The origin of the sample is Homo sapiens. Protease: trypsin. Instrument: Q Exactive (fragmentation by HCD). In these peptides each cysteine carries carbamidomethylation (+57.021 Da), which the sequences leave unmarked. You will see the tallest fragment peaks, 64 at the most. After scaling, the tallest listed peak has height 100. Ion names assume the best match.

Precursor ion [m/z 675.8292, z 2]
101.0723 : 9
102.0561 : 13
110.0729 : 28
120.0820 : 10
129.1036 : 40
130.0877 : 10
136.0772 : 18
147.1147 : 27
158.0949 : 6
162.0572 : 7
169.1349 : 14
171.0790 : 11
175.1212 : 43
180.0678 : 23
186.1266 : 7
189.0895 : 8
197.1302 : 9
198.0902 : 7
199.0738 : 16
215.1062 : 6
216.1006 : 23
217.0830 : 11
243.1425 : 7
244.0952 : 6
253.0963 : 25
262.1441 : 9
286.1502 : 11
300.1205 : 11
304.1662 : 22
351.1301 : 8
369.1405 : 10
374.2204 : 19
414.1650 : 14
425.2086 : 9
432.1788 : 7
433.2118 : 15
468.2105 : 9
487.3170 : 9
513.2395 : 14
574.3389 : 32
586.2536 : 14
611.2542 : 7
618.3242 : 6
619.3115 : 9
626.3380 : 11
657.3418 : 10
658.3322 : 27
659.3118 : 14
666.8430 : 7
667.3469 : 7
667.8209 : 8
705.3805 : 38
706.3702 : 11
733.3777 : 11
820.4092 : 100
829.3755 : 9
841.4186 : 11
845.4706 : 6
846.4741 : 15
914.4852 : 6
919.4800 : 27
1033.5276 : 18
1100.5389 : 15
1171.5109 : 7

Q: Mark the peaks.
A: 101.0723 [immonium Q], 102.0561 [a1], 158.0949 [y1-NH3], 175.1212 [y1], 189.0895 [a2], 199.0738 [b2-H2O], 217.0830 [b2], 300.1205 [b3-H2O], 374.2204 [y3], 414.1650 [b4-H2O], 432.1788 [b4], 513.2395 [b5-H2O], 574.3389 [y5], 705.3805 [y6], 820.4092 [y7], 919.4800 [y8], 1033.5276 [y9]

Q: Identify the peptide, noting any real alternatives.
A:
1) ESTNVDMSLAQR [99%]

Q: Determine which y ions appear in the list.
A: y1, y3, y5, y6, y7, y8 and y9.